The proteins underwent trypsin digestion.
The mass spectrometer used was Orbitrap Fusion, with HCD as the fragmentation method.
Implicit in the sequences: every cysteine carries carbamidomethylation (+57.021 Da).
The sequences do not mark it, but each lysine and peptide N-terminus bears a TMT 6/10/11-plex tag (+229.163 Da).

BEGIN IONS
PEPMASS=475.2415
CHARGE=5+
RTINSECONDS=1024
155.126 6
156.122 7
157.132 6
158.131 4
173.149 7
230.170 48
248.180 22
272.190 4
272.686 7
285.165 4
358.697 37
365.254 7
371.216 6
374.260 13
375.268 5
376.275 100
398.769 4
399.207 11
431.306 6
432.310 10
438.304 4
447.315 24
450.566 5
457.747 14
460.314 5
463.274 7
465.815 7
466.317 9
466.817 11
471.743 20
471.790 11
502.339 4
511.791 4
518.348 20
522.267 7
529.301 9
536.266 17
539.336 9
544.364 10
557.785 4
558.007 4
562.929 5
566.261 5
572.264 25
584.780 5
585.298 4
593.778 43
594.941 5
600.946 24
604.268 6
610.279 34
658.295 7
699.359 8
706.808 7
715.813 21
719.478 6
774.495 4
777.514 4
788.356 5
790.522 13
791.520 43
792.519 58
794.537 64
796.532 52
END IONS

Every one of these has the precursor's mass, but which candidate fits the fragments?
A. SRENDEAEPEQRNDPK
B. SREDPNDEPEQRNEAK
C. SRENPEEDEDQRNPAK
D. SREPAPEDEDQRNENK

Choice C, SRENPEEDEDQRNPAK. b and y ion matches: 2 for A, 2 for B, 14 for C and 1 for D.

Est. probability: 99%
Peak annotations:
ion	m/z
y1	376.275
y2	447.315
y3	544.364
y3²⁺	272.686
y6²⁺	471.790
y7²⁺	529.301
b4²⁺	358.697
b6²⁺	471.743
b7²⁺	536.266
b8²⁺	593.778
b9²⁺	658.295
b10²⁺	715.813
b12³⁺	572.264
b13³⁺	610.279
y6-NH3²⁺	463.274
b4-NH3	699.359
b8-H2O²⁺	584.780
b10-H2O²⁺	706.808
internal-QR	285.165
internal-QRN	399.207
intact tag	230.170